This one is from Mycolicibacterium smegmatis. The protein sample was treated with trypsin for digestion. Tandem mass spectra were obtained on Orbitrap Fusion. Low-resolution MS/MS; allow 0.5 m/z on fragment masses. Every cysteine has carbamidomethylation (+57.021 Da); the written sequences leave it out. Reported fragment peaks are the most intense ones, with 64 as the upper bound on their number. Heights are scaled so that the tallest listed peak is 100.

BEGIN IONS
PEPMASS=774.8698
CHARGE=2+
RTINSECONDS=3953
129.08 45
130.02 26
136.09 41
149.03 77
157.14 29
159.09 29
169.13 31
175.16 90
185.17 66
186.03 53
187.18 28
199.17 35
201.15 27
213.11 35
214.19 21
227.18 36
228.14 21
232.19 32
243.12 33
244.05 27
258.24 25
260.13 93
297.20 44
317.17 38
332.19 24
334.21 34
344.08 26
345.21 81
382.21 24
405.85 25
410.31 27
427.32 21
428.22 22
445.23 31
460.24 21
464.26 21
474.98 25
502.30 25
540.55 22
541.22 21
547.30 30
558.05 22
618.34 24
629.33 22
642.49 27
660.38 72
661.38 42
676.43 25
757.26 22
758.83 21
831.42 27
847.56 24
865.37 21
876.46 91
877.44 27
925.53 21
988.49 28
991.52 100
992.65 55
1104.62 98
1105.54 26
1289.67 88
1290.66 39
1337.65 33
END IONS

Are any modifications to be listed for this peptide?
Nope.

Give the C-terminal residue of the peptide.
Arginine, R.

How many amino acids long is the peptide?
Length: 14 residues.

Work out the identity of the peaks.
m/z 175.16: y1
m/z 345.21: y3
m/z 460.24: y4
m/z 547.30: y5
m/z 660.38: y6
m/z 876.46: y8
m/z 991.52: y9
m/z 1104.62: y10
m/z 1289.67: y12
m/z 260.13: b2
m/z 317.17: b3
m/z 445.23: b4
m/z 157.14: y1-18
m/z 243.12: b2-17
m/z 427.32: b4-18
m/z 428.22: b4-17
m/z 541.22: b5-17
m/z 757.26: b7-17
m/z 232.19: y2 or a2
m/z 877.44: y8+i
m/z 992.65: y9+i
m/z 1105.54: y10+i
m/z 1290.66: y12+i

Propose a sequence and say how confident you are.
MQGQLDTDLSDLGR
ID confidence: 99%

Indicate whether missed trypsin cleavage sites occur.
Missed cleavages: none.

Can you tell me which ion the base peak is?
You are looking at y9 at m/z 991.52, which corresponds to the last 9 residues (DTDLSDLGR), charge 1+.

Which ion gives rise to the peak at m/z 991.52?
That peak, m/z 991.52, is y9: the last 9 residues (DTDLSDLGR), charge 1+.

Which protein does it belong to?
Phosphoglycerate mutase (MSMEI_4467, I7GCI6), residues 22 to 35.